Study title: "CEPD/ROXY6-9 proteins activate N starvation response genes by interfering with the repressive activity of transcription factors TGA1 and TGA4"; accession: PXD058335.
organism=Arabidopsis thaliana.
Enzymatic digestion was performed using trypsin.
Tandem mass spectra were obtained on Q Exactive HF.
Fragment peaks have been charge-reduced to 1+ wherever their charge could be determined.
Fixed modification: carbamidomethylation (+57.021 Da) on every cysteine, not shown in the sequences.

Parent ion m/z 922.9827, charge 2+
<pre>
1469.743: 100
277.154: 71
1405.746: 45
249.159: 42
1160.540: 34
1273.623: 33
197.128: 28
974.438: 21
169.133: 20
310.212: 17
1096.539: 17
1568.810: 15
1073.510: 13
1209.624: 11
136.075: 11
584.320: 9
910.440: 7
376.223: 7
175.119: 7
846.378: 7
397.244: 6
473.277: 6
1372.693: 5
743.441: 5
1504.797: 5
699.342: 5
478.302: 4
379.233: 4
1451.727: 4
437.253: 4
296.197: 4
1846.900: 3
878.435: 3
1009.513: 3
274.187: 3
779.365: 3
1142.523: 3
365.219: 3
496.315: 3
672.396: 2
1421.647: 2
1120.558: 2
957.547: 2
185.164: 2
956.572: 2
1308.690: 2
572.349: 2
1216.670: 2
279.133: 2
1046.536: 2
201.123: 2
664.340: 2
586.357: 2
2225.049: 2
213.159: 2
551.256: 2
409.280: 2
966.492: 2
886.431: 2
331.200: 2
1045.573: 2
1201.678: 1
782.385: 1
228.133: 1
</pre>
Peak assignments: imm. Y at 136.08, int(VP-CO) at 169.13, y1 at 175.12, int(IV-CO) at 185.16, int(VP) at 197.13, int(LS) at 201.12, int(IV) at 213.16, int(VQ) at 228.13, a2 at 249.16, y2 at 274.19, b2 at 277.15, int(VPV) at 296.20, int(IVP) at 310.21, b3 at 376.22, int(PVLS) at 397.24, int(IVPV) at 409.28, y3 at 437.25, b4 at 473.28, int(PVLSV) at 496.32, b5 at 572.35, y4 at 584.32, y5 at 699.34, y6-CH4SO at 782.39, y6 at 846.38, y7-CH4SO at 910.44, y7 at 974.44, y8-CH4SO at 1009.51, y8 at 1073.51, y9-CH4SO at 1096.54, y9-H2O at 1142.52, y9 at 1160.54, y10-CH4SO at 1209.62, y10 at 1273.62, y11-CH4SO at 1308.69, y11 at 1372.69, y12-CH4SO at 1405.75, y12-H2O at 1451.73, y12 at 1469.74, y13 at 1568.81
Match: YIVPVLSVQM[+15.9949]DFYVR
Chance of being right: 0.99
Mods: oxidation on M10
Elemental formula: C87H133N19O23S
Theoretical neutral mass: 1843.9542 Da
Precursor error: -1.8 ppm
Bonds covered: 13 of 14
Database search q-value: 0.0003